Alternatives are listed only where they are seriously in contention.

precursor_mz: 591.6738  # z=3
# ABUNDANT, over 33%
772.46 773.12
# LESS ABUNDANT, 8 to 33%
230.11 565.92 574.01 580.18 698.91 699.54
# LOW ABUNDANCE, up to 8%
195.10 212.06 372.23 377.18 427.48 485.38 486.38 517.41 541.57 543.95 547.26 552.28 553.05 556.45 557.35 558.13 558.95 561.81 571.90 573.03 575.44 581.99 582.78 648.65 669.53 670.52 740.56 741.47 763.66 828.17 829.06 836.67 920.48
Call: TQFTDVLDIAIAIKPK (confidence 99%)
PTMs: none | Chemical formula: C82H137N19O24 | Intensity explained: 42% | Bond coverage: 8 of 15 | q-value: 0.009 | Protein match: Uncharacterized protein (CHLRE_10g463370v5, A0A2K3DC16) | Protein positions: 254-269 | Protein's organism: Chlamydomonas reinhardtii
Peak labels:
- 772.46: y14²⁺
- 698.91: y13²⁺
- 230.11: b2
- 556.45: y5
- 581.99: y11-H2O²⁺
- 763.66: y14-H2O²⁺
- 485.38: y4
- 648.65: y12²⁺
- 558.13: y15³⁺
- 669.53: y6
- 557.35: y5 iso1
- 670.52: y6 iso1
- 920.48: b8
- 486.38: y4 iso1

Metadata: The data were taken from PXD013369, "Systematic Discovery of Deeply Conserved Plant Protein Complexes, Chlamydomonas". organism=Chlamydomonas reinhardtii. The sample: run type: fraction series; strain: UTEX 2337 (cell wall-less); material: whole cells; extract: nuclear extract (CelLytic PN kit); method: size exclusion fractionation (BioSep-SEC-s4000), Orbitrap Fusion; fraction: 34. Cleaved with trypsin. Fragments were measured at unit resolution, so match them within 0.5 m/z.